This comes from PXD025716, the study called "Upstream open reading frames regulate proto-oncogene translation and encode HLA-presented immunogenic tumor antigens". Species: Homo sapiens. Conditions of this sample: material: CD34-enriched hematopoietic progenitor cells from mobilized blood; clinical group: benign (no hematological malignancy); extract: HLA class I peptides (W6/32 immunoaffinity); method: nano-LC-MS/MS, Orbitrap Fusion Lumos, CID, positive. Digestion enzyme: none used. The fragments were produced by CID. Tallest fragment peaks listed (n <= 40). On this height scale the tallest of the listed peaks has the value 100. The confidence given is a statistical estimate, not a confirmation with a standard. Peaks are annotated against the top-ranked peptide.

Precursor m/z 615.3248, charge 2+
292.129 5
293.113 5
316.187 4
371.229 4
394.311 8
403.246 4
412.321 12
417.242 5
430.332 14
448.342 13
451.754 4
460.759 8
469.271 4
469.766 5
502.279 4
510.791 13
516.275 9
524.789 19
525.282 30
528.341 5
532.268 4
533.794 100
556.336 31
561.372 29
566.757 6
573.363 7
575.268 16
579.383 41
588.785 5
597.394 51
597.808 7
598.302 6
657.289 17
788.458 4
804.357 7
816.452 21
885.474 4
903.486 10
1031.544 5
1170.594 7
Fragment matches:
y2-H2O	292.129
y2-NH3	293.113
b6(2+)	417.242
b7-H2O(2+)	451.754
b7(2+)	460.759
b8-NH3(2+)	516.275
b8(2+)	524.789
b4-NH3	556.336
b4	573.363
y5	657.289
y6	804.357
b6-NH3	816.452
b7-NH3	903.486
b8-NH3	1031.544
ID: RRLFPYSQY - 99%
Molecular formula: C58H84N16O14
Theoretical neutral mass: 1228.6353 Da
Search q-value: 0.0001
Taxon: Homo sapiens